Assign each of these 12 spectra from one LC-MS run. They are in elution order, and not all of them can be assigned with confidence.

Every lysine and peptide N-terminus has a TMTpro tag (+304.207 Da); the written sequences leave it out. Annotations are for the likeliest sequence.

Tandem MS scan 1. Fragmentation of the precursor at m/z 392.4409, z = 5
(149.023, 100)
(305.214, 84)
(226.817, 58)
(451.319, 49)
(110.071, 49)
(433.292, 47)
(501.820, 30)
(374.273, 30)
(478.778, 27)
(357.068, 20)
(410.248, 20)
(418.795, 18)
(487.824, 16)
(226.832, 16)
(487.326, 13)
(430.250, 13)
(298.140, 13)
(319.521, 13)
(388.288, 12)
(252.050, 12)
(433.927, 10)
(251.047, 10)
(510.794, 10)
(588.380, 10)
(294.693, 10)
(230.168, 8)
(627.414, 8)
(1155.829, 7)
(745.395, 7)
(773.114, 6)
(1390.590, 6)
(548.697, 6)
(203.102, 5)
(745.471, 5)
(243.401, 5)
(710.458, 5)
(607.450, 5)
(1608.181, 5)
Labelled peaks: 451.319 is y1 +K, 588.380 is y2 +H, 294.693 is y2 2+, 430.250 is y5 2+ +EAA, 478.778 is y6 2+ +P, 319.521 is y6 3+, 433.292 is b3 2+ +GAK, 501.820 is b4 2+ +H, 410.248 is b6 3+ +PE, 433.927 is b7 3+ +A, 298.140 is int(PEA), 110.071 is imm(H), 305.214 is intact tag
Matches:
1. GAKHPEAAHK 99%
Mass error: +0.1 ppm
Explained intensity: 49%
Order not fixed by the main ion series: G1-K3

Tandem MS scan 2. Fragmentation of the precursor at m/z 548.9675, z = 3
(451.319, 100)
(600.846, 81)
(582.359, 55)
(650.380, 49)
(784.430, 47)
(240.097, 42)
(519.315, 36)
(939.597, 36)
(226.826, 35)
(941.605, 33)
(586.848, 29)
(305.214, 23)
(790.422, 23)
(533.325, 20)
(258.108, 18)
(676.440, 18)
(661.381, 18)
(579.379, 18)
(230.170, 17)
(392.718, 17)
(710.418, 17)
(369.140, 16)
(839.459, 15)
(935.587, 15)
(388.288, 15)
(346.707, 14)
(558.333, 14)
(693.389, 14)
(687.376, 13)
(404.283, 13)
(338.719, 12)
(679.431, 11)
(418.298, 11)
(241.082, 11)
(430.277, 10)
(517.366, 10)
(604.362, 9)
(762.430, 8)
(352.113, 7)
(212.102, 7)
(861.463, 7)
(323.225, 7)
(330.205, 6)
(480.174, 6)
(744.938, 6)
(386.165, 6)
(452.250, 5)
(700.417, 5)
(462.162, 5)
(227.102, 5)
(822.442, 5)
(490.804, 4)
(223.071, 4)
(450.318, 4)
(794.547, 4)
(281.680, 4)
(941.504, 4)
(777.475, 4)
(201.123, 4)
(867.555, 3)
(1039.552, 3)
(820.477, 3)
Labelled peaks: 430.277 is y4, 558.333 is y5 +Q, 687.376 is y6 +E, 784.430 is y7 +P, 392.718 is y7 2+, 404.283 is b1 +V, 533.325 is b2 +E, 604.362 is b3 +A, 661.381 is b4 +G, 790.422 is b5 +E, 861.463 is b6 +A, 762.430 is a5, 305.214 is intact tag
Matches:
1. VEAGEAPEQALAR 99%
Mass error: +0.2 ppm
Explained intensity: 21%
Order not fixed by the main ion series: A10-R13

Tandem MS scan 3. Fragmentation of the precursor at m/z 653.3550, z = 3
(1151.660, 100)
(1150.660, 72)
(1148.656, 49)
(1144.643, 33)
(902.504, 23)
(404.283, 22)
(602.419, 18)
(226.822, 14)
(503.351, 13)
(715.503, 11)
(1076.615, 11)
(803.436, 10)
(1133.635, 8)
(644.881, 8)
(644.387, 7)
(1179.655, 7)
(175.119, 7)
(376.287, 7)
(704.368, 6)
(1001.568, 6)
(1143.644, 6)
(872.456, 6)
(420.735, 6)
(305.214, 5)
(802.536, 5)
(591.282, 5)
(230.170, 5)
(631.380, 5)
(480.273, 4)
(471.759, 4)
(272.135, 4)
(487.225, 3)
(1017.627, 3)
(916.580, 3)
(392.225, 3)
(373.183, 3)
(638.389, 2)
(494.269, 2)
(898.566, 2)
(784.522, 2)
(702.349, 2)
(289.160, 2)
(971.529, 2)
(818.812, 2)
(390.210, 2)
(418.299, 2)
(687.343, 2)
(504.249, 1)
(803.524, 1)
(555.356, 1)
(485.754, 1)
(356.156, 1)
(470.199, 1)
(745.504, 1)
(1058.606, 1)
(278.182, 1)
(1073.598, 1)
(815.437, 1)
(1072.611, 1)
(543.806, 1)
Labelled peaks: 175.119 is y1 +R, 702.349 is y7, 815.437 is y8 +I, 872.456 is y9 +G, 971.529 is y10 +V, 418.299 is b1 +I, 555.356 is b2 +H, 278.182 is b2 2+, 392.225 is b4 2+ +NN, 420.735 is b5 2+ +G, 494.269 is b6 2+ +F, 543.806 is b7 2+ +V, 485.754 is b6-NH3 2+, 305.214 is intact tag
Matches:
1. IHNNGFVGIGNSAPTR 90%
Mass error: -1.2 ppm
Explained intensity: 7%
Order not fixed by the main ion series: G10-T15
Another precursor seems to contribute: VVVLSNTNR, charge 2, m/z 653.39; its peaks: 289.160 is y2, 390.210 is y3, 503.351 is b2, 504.249 is y4, 591.282 is y5, 602.419 is b3, 704.368 is y6, 715.503 is b4, 802.536 is b5, 803.436 is y7, 902.504 is y8, 916.580 is b6, 1017.627 is b7

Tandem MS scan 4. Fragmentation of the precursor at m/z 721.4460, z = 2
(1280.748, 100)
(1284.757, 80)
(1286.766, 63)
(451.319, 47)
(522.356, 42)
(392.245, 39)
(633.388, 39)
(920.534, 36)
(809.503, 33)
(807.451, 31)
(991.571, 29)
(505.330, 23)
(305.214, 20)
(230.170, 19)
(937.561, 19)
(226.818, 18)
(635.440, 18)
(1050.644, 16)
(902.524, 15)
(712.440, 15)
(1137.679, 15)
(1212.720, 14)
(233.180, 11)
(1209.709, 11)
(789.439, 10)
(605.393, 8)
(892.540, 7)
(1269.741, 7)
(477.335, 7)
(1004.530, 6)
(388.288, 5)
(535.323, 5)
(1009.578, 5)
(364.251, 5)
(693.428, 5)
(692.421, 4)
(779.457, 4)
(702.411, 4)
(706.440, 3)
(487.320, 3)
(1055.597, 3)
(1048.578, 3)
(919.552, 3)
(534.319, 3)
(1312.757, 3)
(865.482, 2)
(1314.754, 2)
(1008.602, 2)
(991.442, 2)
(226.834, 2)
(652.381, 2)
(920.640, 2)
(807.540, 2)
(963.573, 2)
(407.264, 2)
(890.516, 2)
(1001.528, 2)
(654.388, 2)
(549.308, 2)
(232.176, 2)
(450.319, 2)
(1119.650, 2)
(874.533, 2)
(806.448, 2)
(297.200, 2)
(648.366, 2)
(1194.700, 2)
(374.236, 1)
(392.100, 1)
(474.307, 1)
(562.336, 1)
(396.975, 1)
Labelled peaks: 451.319 is y1 +K, 522.356 is y2 +A, 635.440 is y3 +L, 809.503 is y5 +SS, 937.561 is y6 +Q, 1050.644 is y7 +L, 392.245 is b1 +S, 505.330 is b2 +L, 633.388 is b3 +Q, 807.451 is b5 +SS, 920.534 is b6 +L, 991.571 is b7 +A, 919.552 is y6-H2O, 487.320 is b2-H2O, 702.411 is b4-H2O, 789.439 is b5-H2O, 902.524 is b6-H2O, 364.251 is a1, 477.335 is a2, 605.393 is a3, 779.457 is a5, 892.540 is a6, 963.573 is a7, 712.440 is parent-H2O 2+, 305.214 is intact tag
Matches:
1. SLQSSLAK 99%
Mass error: -1.6 ppm
Explained intensity: 52%
Order not fixed by the main ion series: none

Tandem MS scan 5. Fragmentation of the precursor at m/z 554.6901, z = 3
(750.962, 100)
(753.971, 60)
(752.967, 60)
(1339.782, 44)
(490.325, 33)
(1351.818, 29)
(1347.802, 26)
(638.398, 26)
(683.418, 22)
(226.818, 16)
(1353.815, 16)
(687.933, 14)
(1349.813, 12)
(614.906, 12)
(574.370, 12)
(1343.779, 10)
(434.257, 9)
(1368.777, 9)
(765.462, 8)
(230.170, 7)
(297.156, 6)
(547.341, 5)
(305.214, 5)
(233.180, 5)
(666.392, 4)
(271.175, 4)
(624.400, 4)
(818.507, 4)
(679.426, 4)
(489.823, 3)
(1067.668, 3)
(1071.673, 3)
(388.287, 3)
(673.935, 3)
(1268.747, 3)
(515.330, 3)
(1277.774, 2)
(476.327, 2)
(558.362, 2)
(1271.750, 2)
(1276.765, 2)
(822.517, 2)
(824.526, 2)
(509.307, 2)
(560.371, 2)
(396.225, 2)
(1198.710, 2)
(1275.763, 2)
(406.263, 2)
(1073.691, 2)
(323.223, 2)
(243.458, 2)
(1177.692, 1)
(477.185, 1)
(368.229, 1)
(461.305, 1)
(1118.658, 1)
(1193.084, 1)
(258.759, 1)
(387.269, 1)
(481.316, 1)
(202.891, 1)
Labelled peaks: 387.269 is y3 +VLR, 515.330 is y4 +Q, 683.418 is y6 +PA, 558.362 is y7 2+ +K, 614.906 is y8 2+ +L, 434.257 is b1 +E, 547.341 is b2 +L, 490.325 is b3 2+ +K, 574.370 is b5 2+ +PA, 638.398 is b6 2+ +Q, 687.933 is b7 2+ +V, 271.175 is y2-NH3, 666.392 is y6-NH3, 481.316 is b3-H2O 2+, 406.263 is a1, 297.156 is int(PAQ), 396.225 is int(PAQV), 509.307 is int(PAQVL), 305.214 is intact tag
Matches:
1. ELKPAQVLR 99%
Mass error: -0.0 ppm
Explained intensity: 26%
Order not fixed by the main ion series: P4-A5, L8-R9

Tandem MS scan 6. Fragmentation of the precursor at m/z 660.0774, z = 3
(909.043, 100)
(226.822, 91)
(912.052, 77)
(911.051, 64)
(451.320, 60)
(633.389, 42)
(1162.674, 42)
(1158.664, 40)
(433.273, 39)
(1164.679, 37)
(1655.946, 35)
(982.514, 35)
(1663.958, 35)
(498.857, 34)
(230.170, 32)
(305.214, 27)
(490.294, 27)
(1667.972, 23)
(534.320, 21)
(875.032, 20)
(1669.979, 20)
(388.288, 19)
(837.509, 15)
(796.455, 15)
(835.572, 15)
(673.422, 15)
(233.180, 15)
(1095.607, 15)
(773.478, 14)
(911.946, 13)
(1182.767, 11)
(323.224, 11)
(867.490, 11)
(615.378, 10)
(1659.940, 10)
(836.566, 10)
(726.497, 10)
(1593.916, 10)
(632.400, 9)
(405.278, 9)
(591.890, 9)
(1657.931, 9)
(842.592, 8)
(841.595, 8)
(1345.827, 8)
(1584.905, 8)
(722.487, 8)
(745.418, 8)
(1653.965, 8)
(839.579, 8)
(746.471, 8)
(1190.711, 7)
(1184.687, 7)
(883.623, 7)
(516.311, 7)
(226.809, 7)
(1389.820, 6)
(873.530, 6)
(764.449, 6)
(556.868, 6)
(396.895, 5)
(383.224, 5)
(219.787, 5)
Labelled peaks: 451.320 is y1 +K, 883.623 is y2 +K, 498.857 is y3 2+ +I, 1182.767 is y5 +AD, 591.890 is y5 2+, 1345.827 is y6 +Y, 673.422 is y6 2+, 773.478 is y8 2+ +TV, 433.273 is b1 +Q, 534.320 is b2 +T, 633.389 is b3 +V, 796.455 is b4 +Y, 867.490 is b5 +A, 982.514 is b6 +D, 1095.607 is b7 +I, 764.449 is b8 2+ +K, 516.311 is b2-H2O, 615.378 is b3-H2O, 405.278 is a1, 305.214 is intact tag
Matches:
1. QTVYADIKK 99%
Mass error: +1.2 ppm
Explained intensity: 30%
Order not fixed by the main ion series: none

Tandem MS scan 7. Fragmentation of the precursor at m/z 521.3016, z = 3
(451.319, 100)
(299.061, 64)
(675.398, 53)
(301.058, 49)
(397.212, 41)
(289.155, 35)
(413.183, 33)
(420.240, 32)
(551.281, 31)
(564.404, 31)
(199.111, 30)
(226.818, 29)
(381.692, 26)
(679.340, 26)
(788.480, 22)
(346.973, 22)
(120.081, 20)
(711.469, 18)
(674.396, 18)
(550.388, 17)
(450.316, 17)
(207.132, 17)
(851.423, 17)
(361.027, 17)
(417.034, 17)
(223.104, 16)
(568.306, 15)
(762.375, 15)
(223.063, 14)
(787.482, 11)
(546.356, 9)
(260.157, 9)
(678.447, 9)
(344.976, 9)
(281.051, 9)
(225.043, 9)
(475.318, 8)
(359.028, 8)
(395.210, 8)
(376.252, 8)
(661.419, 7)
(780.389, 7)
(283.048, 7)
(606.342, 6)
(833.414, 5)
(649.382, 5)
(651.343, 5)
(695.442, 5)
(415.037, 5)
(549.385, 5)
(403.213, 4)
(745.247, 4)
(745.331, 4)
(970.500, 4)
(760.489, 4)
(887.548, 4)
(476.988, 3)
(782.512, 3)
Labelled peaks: 451.319 is y1 +K, 564.404 is y2 +L, 711.469 is y3 +F, 782.512 is y4 +A, 420.240 is b1 +D, 551.281 is b2 +M, 679.340 is b3 +Q, 780.389 is b4 +T, 851.423 is b5 +A, 762.375 is b4-H2O, 833.414 is b5-H2O, 651.343 is a3, 120.081 is imm(F)
Matches:
1. DMQTAFLK 99%
Mass error: -0.1 ppm
Explained intensity: 30%
Order not fixed by the main ion series: none

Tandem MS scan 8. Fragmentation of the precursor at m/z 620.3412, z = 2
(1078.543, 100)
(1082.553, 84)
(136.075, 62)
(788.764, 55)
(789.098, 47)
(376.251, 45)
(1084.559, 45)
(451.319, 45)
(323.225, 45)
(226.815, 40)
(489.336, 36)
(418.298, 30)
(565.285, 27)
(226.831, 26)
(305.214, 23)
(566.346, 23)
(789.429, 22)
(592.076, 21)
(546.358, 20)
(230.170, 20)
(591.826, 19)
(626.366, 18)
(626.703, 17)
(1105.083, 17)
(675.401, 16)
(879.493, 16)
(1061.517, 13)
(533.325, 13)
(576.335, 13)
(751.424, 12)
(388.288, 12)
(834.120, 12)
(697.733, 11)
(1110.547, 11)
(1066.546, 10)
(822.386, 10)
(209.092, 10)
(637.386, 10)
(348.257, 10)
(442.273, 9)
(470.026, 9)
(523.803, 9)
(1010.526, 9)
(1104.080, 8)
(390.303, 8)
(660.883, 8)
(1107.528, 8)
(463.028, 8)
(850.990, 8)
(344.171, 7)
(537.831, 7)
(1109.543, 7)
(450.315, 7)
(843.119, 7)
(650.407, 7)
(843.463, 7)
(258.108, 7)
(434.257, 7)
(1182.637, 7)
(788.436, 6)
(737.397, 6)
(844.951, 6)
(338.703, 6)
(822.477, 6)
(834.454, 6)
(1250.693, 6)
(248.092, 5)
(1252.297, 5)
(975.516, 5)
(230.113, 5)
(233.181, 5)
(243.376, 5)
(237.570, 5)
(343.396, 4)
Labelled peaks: 565.285 is y4, 822.386 is y6 +QE, 418.298 is b1 +I, 546.358 is b2 +Q, 675.401 is b3 +E, 822.477 is b4 +F, 879.493 is b5 +G, 344.171 is y2-NH3, 390.303 is a1, 305.214 is intact tag
Matches:
1. IQEFGWR 70%
2. LQEFGWR 20%
I/L variants: identical fragment masses.

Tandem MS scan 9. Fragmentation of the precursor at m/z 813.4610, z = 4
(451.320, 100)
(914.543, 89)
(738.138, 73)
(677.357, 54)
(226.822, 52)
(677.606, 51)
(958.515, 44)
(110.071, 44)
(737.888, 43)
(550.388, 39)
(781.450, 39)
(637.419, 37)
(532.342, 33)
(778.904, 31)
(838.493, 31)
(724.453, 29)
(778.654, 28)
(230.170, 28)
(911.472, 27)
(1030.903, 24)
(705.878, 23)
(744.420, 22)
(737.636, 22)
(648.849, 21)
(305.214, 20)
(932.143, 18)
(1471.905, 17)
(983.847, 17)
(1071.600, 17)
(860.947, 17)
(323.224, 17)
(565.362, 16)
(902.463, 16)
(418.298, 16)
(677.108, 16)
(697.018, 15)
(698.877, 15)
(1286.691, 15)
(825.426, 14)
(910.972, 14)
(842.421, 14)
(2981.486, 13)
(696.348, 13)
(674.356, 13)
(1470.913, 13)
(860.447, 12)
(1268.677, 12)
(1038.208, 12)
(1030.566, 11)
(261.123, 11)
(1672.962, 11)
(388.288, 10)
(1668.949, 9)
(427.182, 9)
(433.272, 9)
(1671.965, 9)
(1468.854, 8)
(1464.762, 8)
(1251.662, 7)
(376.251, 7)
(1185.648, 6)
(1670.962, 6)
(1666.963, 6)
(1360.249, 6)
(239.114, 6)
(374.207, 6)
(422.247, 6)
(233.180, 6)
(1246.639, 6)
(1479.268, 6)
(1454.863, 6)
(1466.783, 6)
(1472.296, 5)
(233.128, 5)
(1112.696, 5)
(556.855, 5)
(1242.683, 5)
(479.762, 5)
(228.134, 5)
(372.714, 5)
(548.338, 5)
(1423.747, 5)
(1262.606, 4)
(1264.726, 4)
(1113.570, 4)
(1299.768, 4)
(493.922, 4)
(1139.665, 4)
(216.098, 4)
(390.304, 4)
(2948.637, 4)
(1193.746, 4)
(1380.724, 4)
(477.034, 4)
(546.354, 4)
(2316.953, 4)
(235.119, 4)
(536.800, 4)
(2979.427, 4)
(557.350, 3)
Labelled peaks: 451.320 is y1 +K, 565.362 is y2 +N, 1112.696 is y4 +KD, 556.855 is y4 2+, 914.543 is y11 2+, 1360.249 is y19 2+, 418.298 is b1 +L, 532.342 is b2 +N, 744.420 is b4 +PD, 958.515 is b6 +VD, 1071.600 is b7 +I, 1185.648 is b8 +N, 1286.691 is b9 +T, 1423.747 is b10 +H, 548.338 is y2-NH3, 1268.677 is b9-H2O, 390.304 is a1, 374.207 is int(PYI), 427.182 is int(PDVD), 110.071 is imm(H), 305.214 is intact tag
Matches:
1. LNPDVDINTHPYIATGLKDNK 99%
Mass error: -0.9 ppm
Explained intensity: 29%
Order not fixed by the main ion series: P3-D4, V5-D6, P11-L17, K18-D19

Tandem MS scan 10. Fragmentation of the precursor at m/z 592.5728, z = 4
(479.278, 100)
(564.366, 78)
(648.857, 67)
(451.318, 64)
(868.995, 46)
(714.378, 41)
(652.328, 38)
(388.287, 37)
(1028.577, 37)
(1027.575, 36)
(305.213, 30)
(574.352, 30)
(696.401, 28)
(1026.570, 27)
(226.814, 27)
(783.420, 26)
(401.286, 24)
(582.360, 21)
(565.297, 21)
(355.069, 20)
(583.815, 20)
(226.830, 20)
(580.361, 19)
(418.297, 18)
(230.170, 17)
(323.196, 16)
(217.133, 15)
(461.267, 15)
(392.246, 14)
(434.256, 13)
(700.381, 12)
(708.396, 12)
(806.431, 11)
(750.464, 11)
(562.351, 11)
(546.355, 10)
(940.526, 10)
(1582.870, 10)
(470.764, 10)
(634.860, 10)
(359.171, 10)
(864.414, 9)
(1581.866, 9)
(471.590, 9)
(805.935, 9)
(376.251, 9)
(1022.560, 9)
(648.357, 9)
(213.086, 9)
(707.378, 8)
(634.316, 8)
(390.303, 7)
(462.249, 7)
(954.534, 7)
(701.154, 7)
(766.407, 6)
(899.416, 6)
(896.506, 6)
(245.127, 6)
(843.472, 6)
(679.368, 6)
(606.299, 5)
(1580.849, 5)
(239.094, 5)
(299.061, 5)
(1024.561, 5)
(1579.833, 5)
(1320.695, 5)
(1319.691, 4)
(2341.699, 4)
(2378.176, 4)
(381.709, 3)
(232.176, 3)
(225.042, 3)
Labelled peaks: 451.318 is y1 +K, 582.360 is y2 +M, 696.401 is y3 +N, 843.472 is y4 +F, 940.526 is y5 +P, 470.764 is y5 2+, 434.256 is b1 +E, 565.297 is b2 +M, 652.328 is b3 +S, 864.414 is b5 +PD, 648.857 is b6 2+ +K, 714.378 is b7 2+ +M, 679.368 is y3-NH3, 462.249 is y5-NH3 2+, 634.316 is b3-H2O, 359.171 is int(PFN), 305.213 is intact tag
Matches:
1. EMSPDKMPFNMK 99%
Mass error: +0.1 ppm
Explained intensity: 30%
Order not fixed by the main ion series: P4-D5

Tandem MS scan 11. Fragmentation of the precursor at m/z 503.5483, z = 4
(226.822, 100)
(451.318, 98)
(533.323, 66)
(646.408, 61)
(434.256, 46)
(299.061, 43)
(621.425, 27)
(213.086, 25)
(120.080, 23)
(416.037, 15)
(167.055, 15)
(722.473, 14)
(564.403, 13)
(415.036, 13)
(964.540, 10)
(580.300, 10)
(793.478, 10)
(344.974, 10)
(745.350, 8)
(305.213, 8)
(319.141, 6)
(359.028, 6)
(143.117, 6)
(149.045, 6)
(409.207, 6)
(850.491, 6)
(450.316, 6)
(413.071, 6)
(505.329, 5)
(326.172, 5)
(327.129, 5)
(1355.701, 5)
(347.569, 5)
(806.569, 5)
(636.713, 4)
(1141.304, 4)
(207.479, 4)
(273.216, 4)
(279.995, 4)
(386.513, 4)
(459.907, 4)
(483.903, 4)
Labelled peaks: 451.318 is y1 +K, 564.403 is y2 +I, 621.425 is y3 +G, 722.473 is y4 +T, 434.256 is b1 +E, 533.323 is b2 +V, 646.408 is b3 +L, 793.478 is b4 +F, 850.491 is b5 +G, 964.540 is b6 +N, 505.329 is a2, 213.086 is int(PD), 319.141 is int(FGN), 326.172 is int(PDI), 327.129 is int(NPD), 120.080 is imm(F), 305.213 is intact tag
Matches:
1. EVLFGNPDITGIK 99%
Mass error: -0.3 ppm
Explained intensity: 59%
Order not fixed by the main ion series: P7-I9

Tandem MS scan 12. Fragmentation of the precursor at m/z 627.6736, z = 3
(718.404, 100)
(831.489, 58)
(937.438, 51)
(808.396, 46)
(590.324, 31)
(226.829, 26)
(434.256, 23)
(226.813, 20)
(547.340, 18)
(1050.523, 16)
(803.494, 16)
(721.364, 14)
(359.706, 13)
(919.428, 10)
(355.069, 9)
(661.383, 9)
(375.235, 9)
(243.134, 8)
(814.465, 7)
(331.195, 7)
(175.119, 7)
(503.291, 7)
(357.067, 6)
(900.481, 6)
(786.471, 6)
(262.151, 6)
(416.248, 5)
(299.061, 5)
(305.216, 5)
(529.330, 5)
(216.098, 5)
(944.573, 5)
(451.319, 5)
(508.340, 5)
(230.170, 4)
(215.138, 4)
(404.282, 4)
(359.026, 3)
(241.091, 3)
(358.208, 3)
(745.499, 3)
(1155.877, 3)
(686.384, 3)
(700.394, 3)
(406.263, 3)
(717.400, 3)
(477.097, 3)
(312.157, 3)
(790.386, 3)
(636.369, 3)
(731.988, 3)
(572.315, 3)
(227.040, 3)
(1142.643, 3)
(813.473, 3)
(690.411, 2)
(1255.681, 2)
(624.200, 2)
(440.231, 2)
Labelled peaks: 175.119 is y1 +R, 262.151 is y2 +S, 375.235 is y3 +I, 503.291 is y4 +Q, 590.324 is y5 +S, 721.364 is y6 +M, 808.396 is y7 +S, 937.438 is y8 +E, 1050.523 is y9 +I, 434.256 is b1 +E, 547.340 is b2 +I, 661.383 is b3 +N, 718.404 is b4 +G, 831.489 is b5 +L, 944.573 is b6 +I, 358.208 is y3-NH3, 572.315 is y5-H2O, 790.386 is y7-H2O, 919.428 is y8-H2O, 529.330 is b2-H2O, 700.394 is b4-H2O, 813.473 is b5-H2O, 814.465 is b5-NH3, 1142.643 is b8-H2O, 406.263 is a1, 690.411 is a4, 803.494 is a5, 215.138 is int(IE-CO), 216.098 is int(SQ), 243.134 is int(IE), 305.216 is intact tag
Matches:
1. EINGLIESMSQISR 99%
Mass error: -0.4 ppm
Explained intensity: 75%
Order not fixed by the main ion series: none

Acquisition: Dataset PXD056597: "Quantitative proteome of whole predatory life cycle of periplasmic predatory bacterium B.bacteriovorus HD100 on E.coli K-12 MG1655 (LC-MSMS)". Derived from Bdellovibrio bacteriovorus HD100. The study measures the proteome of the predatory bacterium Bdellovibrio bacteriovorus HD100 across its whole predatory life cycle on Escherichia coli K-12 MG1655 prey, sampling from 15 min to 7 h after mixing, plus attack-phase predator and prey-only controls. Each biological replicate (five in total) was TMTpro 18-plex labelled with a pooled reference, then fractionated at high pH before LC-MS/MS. Conditions of this sample: strain: HD100 and K-12 MG1655; material: cell pellet; genotype: wild type; medium: Ca/HEPES buffer. Digest: trypsin. MS/MS acquired on Orbitrap Fusion Lumos.